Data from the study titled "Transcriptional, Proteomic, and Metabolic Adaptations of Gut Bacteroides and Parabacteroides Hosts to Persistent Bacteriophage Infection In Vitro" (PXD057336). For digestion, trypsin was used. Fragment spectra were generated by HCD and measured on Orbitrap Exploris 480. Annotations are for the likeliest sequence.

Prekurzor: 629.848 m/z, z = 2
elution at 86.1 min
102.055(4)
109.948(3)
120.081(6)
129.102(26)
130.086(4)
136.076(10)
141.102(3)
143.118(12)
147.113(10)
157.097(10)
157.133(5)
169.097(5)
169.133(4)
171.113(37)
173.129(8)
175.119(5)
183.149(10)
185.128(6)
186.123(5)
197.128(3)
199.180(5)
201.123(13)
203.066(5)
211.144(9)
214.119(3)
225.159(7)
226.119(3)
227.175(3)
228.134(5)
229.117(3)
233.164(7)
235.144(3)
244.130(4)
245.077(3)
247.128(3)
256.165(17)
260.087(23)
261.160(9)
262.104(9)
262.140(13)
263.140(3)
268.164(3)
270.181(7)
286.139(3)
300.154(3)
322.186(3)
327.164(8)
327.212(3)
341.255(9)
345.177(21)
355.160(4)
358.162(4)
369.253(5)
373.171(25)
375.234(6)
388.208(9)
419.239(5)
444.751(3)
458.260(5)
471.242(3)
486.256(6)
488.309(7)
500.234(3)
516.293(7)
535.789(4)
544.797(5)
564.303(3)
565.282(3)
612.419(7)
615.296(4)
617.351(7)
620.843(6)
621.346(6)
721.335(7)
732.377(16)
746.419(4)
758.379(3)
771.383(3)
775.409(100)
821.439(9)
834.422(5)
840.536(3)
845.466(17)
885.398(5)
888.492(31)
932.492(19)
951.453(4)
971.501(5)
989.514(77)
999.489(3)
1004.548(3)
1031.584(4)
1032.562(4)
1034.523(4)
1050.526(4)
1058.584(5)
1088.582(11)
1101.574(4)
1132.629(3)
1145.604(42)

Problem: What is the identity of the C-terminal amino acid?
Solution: The residue is lysine (K).

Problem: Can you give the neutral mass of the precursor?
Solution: The value is 1257.681 Da, the product of (m/z − 1.00728) and 2.

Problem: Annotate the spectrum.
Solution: y1 +K = 147.113 | y2 +D = 262.140 | y4 +LI = 488.309 | y5 +E = 617.351 | y6 +D = 732.377 | y7 +L = 845.466 | y8 +S = 932.492 | y9 +G = 989.514 | y10 +V = 1088.582 | y10^2+ = 544.797 | y11 +G = 1145.604 | b2 +IG = 171.113 | b3 +V = 270.181 | b8 = 771.383 | y1-H2O = 129.102 | y1-NH3 = 130.086 | y2-H2O = 244.130 | y9-H2O = 971.501 | y9-H2O^2+ = 486.256 | y10-H2O^2+ = 535.789 | y11-H2O^2+ = 564.303 | a2 = 143.118 | p-H2O^2+ = 620.843 | GVG internal = 214.119 | LDE internal = 358.162 | LDEL internal = 471.242 | imm E = 102.055 | p-H2O^2+ isotope = 621.346

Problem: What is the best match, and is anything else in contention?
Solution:
#1 IGVGSLDELIDK - very strong
Looks chimeric with: SDGIIPLNEFR/2 at m/z 630.83, with y1 = 175.119 | b2 = 203.066 | b3 = 260.087 | y2 = 322.186 | b4 = 373.171 | y6 = 775.409 | y7 = 888.492